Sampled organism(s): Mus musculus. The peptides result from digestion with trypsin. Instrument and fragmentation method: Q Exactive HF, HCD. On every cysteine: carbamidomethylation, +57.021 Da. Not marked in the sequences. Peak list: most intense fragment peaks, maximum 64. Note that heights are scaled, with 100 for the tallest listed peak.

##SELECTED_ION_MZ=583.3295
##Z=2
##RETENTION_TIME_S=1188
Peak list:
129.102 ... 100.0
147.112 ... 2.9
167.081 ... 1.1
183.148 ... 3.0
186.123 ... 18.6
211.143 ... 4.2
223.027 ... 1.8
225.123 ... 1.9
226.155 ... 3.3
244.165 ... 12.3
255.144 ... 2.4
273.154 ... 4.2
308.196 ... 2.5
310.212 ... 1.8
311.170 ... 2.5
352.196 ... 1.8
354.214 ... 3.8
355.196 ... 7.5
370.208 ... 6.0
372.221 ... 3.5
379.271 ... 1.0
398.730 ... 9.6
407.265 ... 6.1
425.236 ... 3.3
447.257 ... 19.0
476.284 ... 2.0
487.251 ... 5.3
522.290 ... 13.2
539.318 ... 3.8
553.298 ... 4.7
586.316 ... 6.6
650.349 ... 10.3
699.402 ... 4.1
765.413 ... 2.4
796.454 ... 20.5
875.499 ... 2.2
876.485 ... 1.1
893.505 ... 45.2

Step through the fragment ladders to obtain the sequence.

The 2+ precursor ion, m/z 583.3295, has neutral mass 1164.644 Da.

y series, C-terminal residue first, counted from water plus a proton (19.018):
y1 147.112: +128.094 = K
y2 244.165: +97.053 = P
y3 372.221: +128.056 = Q
y4 487.251: +115.030 = D
y5 586.316: +99.065 = V
y6 699.402: +113.086 = L/I
y7 796.454: +97.052 = P
y8 893.505: +97.051 = P
The whole peptide (MH+) lies 272.15 above the last y ion, matching an open gap

Beginning at a proton (1.007), read the b ions from the N-terminus:
b ion 273.154: +272.147 = an open gap
b ion 370.208: +97.054 = P

These singly charged ions give only part of the sequence: <272.147>PPLVDQPK. Any L could be I.

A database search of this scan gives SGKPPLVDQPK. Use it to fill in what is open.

- SGK: calculated 272.148, observed 272.147
Total: 1164.650 Da calculated, 1164.644 Da from the precursor.

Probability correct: 99%
Peak identities:
129.102: y1-H2O
147.112: y1
183.148: int PL-CO
186.123: int GK
211.143: int PL
226.155: y2-H2O
244.165: y2
255.144: b3-H2O
273.154: b3
308.196: int PPL
310.212: int PLV
352.196: b4-H2O
354.214: y3-H2O
355.196: y3-NH3
370.208: b4
372.221: y3
398.730: y7²⁺
407.265: int PPLV
425.236: int PLVD
447.257: y8²⁺
487.251: y4
522.290: int PPLVD
553.298: int PLVDQ
586.316: y5
650.349: int PPLVDQ
699.402: y6
796.454: y7
875.499: y8-H2O
876.485: y8-NH3
893.505: y8